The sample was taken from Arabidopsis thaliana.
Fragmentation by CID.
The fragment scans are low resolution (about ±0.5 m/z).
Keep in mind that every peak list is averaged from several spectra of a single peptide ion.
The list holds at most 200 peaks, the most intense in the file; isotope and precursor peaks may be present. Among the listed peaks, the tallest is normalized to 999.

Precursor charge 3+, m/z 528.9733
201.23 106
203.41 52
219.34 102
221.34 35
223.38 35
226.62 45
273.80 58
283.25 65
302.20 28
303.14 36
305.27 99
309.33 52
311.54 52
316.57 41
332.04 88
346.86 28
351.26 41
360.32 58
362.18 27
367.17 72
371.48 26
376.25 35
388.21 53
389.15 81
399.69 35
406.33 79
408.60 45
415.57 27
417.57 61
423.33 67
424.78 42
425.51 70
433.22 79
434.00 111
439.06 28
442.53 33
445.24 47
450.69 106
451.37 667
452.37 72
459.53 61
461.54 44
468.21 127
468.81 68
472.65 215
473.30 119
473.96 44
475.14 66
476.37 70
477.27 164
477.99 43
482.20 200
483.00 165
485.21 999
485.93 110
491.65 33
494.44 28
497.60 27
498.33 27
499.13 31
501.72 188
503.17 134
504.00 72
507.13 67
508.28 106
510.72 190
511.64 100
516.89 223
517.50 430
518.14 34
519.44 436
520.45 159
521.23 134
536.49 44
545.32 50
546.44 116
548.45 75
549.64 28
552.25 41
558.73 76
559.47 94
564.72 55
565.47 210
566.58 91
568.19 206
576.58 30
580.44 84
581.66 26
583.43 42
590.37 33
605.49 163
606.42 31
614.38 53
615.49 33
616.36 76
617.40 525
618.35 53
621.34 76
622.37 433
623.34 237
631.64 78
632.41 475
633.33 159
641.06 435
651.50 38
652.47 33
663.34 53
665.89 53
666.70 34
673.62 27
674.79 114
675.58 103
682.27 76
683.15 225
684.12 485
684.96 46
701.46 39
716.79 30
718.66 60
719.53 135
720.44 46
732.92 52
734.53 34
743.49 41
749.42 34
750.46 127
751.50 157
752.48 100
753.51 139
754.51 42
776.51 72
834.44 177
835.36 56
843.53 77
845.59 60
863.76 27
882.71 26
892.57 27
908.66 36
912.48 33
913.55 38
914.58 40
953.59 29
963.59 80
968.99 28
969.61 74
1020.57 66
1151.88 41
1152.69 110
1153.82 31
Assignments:
  451.37 y1 +K(+304.21)
  565.47 y2 +N
  622.37 y3 +G
  751.50 y4 +E
  434.00 y5^2 +D
  953.59 y6 +S
  477.27 y6^2
  406.33 b1 +(+304.21)-T
  519.44 b2 +L
  632.41 b3 +L
  719.53 b4 +S
  834.44 b5 +D
  963.59 b6 +E
  482.20 b6^2
  1020.57 b7 +G
  510.72 b7^2
  568.19 b8^2 +N
  605.49 y3-NH3
  473.30 b6-H2O^2
  452.37 y1 13C
  520.45 b2 13C
  566.58 y2 13C
  606.42 y3-NH3 13C
  633.33 b3 13C
  720.44 b4 13C
  752.48 y4 13C
  835.36 b5 13C
Suggested sequence: (+304.21)-TLLSDEGNK(+304.21) - 0.99
Mods: an iTRAQ 8-plex tag on the N-terminus and an iTRAQ 8-plex tag on K9; Elemental formula: C54[13C]14H117N17[15N]2O23; Monoisotopic mass: 1583.8980 Da; Explained intensity: 31%; Cleavages seen: 8 of 8; Source protein: Peroxiredoxin Q, chloroplastic (PRXQ, Q9LU86); Residues the ladder does not order: none